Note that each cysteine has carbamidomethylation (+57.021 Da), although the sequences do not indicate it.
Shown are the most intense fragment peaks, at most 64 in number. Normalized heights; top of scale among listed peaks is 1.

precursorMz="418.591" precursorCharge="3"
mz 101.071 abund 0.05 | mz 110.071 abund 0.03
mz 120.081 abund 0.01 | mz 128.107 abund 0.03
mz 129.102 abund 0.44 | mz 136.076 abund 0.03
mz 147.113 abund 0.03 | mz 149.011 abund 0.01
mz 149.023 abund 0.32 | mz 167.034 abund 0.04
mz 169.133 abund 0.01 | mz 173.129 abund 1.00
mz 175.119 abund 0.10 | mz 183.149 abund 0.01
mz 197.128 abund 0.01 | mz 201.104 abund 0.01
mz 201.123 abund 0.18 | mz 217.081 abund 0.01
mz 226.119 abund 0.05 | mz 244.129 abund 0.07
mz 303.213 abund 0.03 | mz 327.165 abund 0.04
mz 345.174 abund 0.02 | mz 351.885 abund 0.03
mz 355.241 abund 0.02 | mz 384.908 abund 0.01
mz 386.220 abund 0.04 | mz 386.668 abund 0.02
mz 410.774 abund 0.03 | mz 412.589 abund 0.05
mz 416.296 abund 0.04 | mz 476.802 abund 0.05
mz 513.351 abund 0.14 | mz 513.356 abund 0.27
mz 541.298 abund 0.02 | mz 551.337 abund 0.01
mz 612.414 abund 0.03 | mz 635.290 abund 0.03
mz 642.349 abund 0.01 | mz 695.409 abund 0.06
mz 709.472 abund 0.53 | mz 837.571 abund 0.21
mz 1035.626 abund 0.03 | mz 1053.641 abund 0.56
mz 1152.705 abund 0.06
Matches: {"TVTDKPVPIKR": "99%"}
Mods: none; Elemental formula: C56H100N16O16; Monoisotopic mass: 1252.7503 Da; Explained intensity: 68%; Neutral mass: 1252.751 Da; Order taken from the database: none
Identified fragments: 175.12 [y1] | 303.21 [y2] | 416.30 [y3] | 513.35 [y4] | 612.41 [y5] | 709.47 [y6] | 355.24 [y6++] | 837.57 [y7] | 476.80 [y8++] | 1053.64 [y9] | 351.89 [y9+++] | 1152.71 [y10] | 384.91 [y10+++] | 201.12 [b2] | 642.35 [b6] | 410.77 [y7-NH3++] | 1035.63 [y9-H2O] | 173.13 [a2] | 412.59 [precursor-H2O+++] | 169.13 [PV-CO internal] | 197.13 [PV internal] | 217.08 [TD internal] | 244.13 [DK internal] | 327.17 [TDK-H2O internal] | 345.17 [TDK internal]

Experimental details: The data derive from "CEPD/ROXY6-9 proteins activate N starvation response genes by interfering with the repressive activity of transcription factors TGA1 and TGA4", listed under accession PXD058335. Sample origin: Arabidopsis thaliana. The sample: strain: Col-0; material: root; treatment: biotin 150 µM, 1 h; extract: streptavidin pull-down of biotinylated proteins. The proteins underwent trypsin digestion. What were the spectra measured on? Q Exactive HF. The software merged each recognised isotope cluster into one peak at charge 1.